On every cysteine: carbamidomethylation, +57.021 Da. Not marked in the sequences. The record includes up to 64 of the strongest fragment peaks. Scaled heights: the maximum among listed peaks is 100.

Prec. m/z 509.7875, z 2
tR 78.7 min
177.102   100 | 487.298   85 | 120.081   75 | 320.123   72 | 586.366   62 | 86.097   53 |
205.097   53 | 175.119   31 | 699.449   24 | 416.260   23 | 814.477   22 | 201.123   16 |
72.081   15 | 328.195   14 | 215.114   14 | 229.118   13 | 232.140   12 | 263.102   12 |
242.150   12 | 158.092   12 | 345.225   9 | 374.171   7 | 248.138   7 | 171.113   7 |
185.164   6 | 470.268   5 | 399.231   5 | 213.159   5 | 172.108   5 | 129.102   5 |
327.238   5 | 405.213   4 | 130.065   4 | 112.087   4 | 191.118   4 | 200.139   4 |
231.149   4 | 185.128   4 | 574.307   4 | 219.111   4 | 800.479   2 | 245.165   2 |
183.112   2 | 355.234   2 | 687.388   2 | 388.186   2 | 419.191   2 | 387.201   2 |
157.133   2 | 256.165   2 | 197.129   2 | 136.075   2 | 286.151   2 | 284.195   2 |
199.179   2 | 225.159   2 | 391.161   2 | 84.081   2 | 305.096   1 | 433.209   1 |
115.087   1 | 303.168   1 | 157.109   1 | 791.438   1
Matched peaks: 175.119 [y1 +R]; 232.140 [y2 +G]; 345.225 [y3 +L]; 416.260 [y4 +A]; 487.298 [y5 +A]; 586.366 [y6 +V]; 699.449 [y7 +L]; 814.477 [y8 +D]; 205.097 [b2 +GF]; 320.123 [b3 +D]; 433.209 [b4 +L]; 157.109 [y1-H2O]; 158.092 [y1-NH3]; 215.114 [y2-NH3]; 328.195 [y3-NH3]; 399.231 [y4-NH3]; 470.268 [y5-NH3]; 177.102 [a2]; 405.213 [a4]; 157.133 [AL-CO internal]; 171.113 [VA internal]; 185.128 [AL internal]; 185.164 [LV-CO internal]; 201.123 [DL-CO internal]; 213.159 [LV internal]; 229.118 [DL internal]; 242.150 [VAA internal]; 256.165 [AAL internal]; 263.102 [FD internal]; 284.195 [LVA internal]; 355.234 [LVAA internal]; 72.081 [imm(V)]; 86.097 [imm(L/I)]; 112.087 [imm(R-NH3)]; 120.081 [imm(F)]
Candidate peptides:
- GFDLVAALGR - 99%
Mass error: -0.3 ppm
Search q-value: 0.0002
Protein: Lipid-A-disaccharide synthase (lpxB, A0A1I7NFW5)
Residues whose order the peaks leave open: G1-F2

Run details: Sampled organism(s): Hyphomicrobium sp. MC8b. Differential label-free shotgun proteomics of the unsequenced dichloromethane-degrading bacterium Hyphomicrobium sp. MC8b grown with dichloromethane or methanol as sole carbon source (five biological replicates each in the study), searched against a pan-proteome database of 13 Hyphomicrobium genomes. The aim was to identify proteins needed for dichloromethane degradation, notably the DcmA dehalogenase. Experimental condition: strain: MC8b; material: cells; medium: mineral minimal medium; time: exponential phase; genome: PRJEB40967. The digest was prepared with trypsin. Acquisition instrument: Q Exactive HF.